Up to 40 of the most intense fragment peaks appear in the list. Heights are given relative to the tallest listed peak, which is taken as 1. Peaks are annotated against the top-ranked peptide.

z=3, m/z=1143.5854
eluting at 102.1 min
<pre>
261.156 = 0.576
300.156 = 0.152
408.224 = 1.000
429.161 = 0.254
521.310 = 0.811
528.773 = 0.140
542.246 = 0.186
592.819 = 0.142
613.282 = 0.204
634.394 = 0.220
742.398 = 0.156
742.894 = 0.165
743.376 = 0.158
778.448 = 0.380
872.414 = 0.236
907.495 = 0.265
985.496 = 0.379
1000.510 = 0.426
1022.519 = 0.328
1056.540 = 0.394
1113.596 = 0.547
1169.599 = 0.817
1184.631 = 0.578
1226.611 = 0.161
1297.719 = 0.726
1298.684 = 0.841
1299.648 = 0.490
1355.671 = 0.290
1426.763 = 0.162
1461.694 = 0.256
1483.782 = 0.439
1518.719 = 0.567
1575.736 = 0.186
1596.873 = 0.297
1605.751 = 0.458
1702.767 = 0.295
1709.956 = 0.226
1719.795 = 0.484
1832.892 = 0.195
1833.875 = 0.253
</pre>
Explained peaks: 261.156 [y2], 408.224 [y3], 521.310 [y4], 634.394 [y5], 778.448 [y7], 907.495 [y8], 1022.519 [y9], 1169.599 [y10], 1461.694 [y12], 1518.719 [y13], 1605.751 [y14], 1719.795 [y15], 1832.892 [y16], 743.376 [b7], 1000.510 [b10], 1113.596 [b11], 1184.631 [b12], 592.819 [b12(2+)], 1297.719 [b13], 1483.782 [b14], 742.398 [b14(2+)], 1596.873 [b15], 1709.956 [b16], 1702.767 [y15-NH3], 1299.648 [y23-NH3(2+)], 300.156 [int. LE(+57.02)], 742.894 [b14(2+) isotope]
Assignment: KPPTFGDASVIALE(+57.02)LLNSGYEFDEGSIIFNK
ID confidence: fairly confident, 90%
Mods: carbamidomethylation on E14 | Error: +4.6 ppm | Share of listed intensity explained: 75% | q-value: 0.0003 | Protein's organism: Homo sapiens | Measured neutral mass: 3427.734 Da

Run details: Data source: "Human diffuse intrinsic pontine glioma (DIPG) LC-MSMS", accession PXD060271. The sample originates from Homo sapiens. Digestion enzyme: trypsin. Instrument and fragmentation method: Q Exactive HF, HCD.